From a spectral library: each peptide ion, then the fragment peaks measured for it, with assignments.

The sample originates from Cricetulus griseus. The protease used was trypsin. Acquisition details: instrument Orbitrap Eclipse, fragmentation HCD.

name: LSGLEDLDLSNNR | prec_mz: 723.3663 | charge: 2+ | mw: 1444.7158
m/z,RA,ion
171.113,107,internal GL
173.128,251,a_2
175.118,85,y_1
183.113,50,b_2-H2O
187.144,88,
199.109,47,
201.123,285,b_2
215.139,86,internal LE-CO
217.082,66,
226.155,72,
227.103,110,
228.133,77,
229.120,81,internal DL
240.134,460,b_3-H2O
243.135,101,internal LE
258.145,349,b_3
262.139,57,
298.139,91,internal DLS-H2O
316.151,105,internal DLS
323.209,79,
343.235,276,a_4
356.165,60,
359.193,49,
369.176,69,
371.227,71,b_4
387.186,97,internal SGLE
403.206,118,y_3
415.184,63,internal GLED
472.279,85,
479.241,51,
484.207,51,
490.237,457,y_4
491.247,43,
500.190,53,
502.217,77,
523.233,50,
524.261,47,
583.264,47,
597.269,70,
603.319,524,y_5
615.301,114,b_6
642.337,46,
681.395,278,
701.330,74,
714.356,56,parent-H2O^2
718.344,732,y_6
763.328,69,
825.401,44,b_8-H2O
828.465,46,
831.430,502,y_7
843.408,60,b_8
854.328,104,
898.535,50,
946.456,904,y_8
996.482,45,
1016.486,78,
1057.492,147,y_9-H2O
1075.498,999,y_9
1089.563,81,
1129.562,44,
1188.570,88,y_10
1245.600,438,y_11
1332.631,220,y_12
1371.748,100,
How sure: 99%

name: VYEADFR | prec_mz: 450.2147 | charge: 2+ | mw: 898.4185
m/z,RA,ion
101.071,67,
102.055,56,immonium E
104.053,32,
110.071,140,
115.086,41,
120.080,205,immonium F
129.066,26,
129.102,237,
130.086,75,
132.102,59,
136.075,999,immonium Y
147.112,102,
158.091,23,y_1-NH3
166.086,22,
175.118,145,y_1
187.144,67,
198.127,22,
200.138,25,
209.103,38,
215.138,42,
221.102,40,
226.119,44,
229.120,26,
235.144,779,a_2
240.135,27,
246.145,32,
249.096,48,
258.142,25,
260.195,36,
263.138,167,b_2
265.118,82,internal YE-CO
267.108,46,
268.134,26,
288.202,47,
293.113,87,internal YE
301.146,26,
305.160,41,y_2-NH3
322.186,767,y_2
337.187,23,
374.169,25,b_3-H2O
385.218,31,
400.682,30,y_6^2
402.908,23,
413.225,25,
437.214,72,y_3
441.225,22,
508.251,322,y_4
514.211,31,
525.303,96,
542.334,34,
559.308,24,
619.275,98,
633.358,73,
637.292,959,y_5
644.336,23,
653.364,84,
656.356,29,
702.368,25,
738.408,28,
767.395,57,
768.398,63,
800.355,550,y_6
How sure: 99%

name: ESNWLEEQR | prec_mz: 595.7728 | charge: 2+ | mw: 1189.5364
m/z,RA,ion
129.102,212,
130.064,88,
130.085,77,
136.076,90,
147.112,179,
159.091,366,immonium W
171.075,77,
171.111,70,
173.128,160,
175.118,236,y_1
181.059,65,
186.122,66,
189.085,87,a_2
191.117,168,
197.127,83,
199.071,90,b_2-H2O
201.121,69,
214.153,82,
215.137,87,
217.080,83,b_2
217.134,71,
219.148,89,
228.132,66,
257.128,67,
273.133,115,
295.101,85,
302.152,111,
303.177,270,y_2
313.114,159,b_3-H2O
331.124,140,b_3
355.065,85,
357.069,130,
432.220,284,y_3
454.169,67,
465.204,65,
471.197,269,
472.189,88,
477.766,64,
482.164,80,
489.204,75,
499.192,132,b_4-H2O
543.249,98,y_4-H2O
561.261,901,y_4
567.267,95,
577.266,85,
578.257,157,
578.752,74,
587.262,71,parent-NH3^2
618.344,120,
674.345,999,y_5
691.306,350,
778.337,389,
818.448,85,
844.464,65,
860.422,403,y_6
879.390,68,
891.423,182,
917.513,73,
955.504,71,
962.489,66,
972.526,84,
974.465,183,y_7
975.452,64,
1079.477,117,
How sure: 99%